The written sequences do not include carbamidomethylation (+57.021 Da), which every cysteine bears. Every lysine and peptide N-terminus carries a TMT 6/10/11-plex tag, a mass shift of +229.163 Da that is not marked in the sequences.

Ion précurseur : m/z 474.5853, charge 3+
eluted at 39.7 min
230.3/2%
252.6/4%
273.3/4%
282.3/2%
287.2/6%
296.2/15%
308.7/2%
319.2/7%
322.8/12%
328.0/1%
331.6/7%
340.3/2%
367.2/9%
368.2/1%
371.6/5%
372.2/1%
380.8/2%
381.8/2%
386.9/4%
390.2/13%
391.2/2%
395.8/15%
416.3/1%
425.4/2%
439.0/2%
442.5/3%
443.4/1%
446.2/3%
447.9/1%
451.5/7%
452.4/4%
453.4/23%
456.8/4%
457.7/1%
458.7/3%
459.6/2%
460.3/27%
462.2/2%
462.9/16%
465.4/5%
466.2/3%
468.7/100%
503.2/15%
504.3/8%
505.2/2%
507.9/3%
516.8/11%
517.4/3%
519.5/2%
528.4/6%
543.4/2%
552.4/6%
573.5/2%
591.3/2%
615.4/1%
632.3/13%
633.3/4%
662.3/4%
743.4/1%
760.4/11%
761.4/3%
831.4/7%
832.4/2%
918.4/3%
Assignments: b3++ 296.2, y3 319.2, b4-H2O++ 322.8, b4++ 331.6, b1 367.2, b1 13C 368.2, y4 390.2, y4 13C 391.2, b5++ 395.8, b6++ 460.3, parent-H2O+++ 468.7, y5 503.2, b7++ 516.8, y10++ 528.4, b8++ 552.4, b3 591.3, y6 632.3, y6 13C 633.3, b4 662.3, y7 760.4, y7 13C 761.4, y8 831.4, y8 13C 832.4, y9 918.4
Proposed peptide: HHSAQELAGSR
Match confidence: 0.99
Alternative assignments: nothing close
Mods: only the fixed ones; Formula: C56[13C]4H97N20[15N]O19; Error: -2.3 ppm; Intensity explained: 67%; Backbone bonds with an ion: 8 of 10; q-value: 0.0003; From protein: Hydroxymethylglutaryl-CoA synthase, mitochondrial (Hmgcs2, P22791); Protein's organism: Rattus norvegicus; Neutral mass: 1420.734 Da

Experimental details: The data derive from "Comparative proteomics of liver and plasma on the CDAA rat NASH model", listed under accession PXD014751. The origin of the sample is Rattus norvegicus. Sample conditions: strain: Han Wistar (RjHan:WI); time: 12 weeks on diet; diet: CDAA and CSAA animals mixed in one TMT plex. Proteins were subjected to digestion with trypsin. Note that the data were acquired on Orbitrap Fusion Lumos with CID fragmentation. MS2 resolution: low (0.5 m/z tolerance).